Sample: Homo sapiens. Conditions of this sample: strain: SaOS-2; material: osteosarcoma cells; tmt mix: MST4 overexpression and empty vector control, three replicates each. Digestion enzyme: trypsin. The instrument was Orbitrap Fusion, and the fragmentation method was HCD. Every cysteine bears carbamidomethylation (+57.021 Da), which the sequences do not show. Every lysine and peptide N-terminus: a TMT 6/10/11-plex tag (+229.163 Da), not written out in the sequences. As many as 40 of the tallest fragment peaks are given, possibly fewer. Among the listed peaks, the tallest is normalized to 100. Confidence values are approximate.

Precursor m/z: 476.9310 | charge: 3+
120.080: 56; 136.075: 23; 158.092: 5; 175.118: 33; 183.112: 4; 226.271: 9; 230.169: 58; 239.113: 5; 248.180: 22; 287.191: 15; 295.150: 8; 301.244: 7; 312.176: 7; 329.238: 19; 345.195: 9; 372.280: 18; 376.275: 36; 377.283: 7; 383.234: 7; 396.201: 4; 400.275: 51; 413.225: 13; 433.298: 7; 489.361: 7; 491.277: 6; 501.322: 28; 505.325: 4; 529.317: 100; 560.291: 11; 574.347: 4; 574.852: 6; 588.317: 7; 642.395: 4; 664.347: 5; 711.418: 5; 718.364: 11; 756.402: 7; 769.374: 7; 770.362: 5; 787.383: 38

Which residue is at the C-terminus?
Arginine (R)

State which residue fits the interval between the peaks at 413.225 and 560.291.
Spacing 147.066 -> phenylalanine (F), residue mass 147.068.

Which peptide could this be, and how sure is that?
GLEIS(-18.01)GTFTHR
How sure: 0.85
Other possibilities: GLEISGT(-18.01)FTHR - 0.05
The peaks do not settle the modification site.

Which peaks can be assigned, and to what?
120.08 (Imm-F); 158.09 (y1-NH3); 175.12 (y1); 183.11 (IS(-18.01) internal); 230.17 (intact tag); 239.11 (TH internal); 287.19 (b1); 295.15 (y2-NH3); 312.18 (y2); 372.28 (a2); 396.20 (y3-NH3); 400.28 (b2); 413.23 (y3); 501.32 (a3); 529.32 (b3); 560.29 (y4); 642.40 (b4); 711.42 (b5); 718.36 (y6); 769.37 (y7-H2O); 770.36 (y7-NH3); 787.38 (y7)

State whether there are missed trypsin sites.
No missed sites.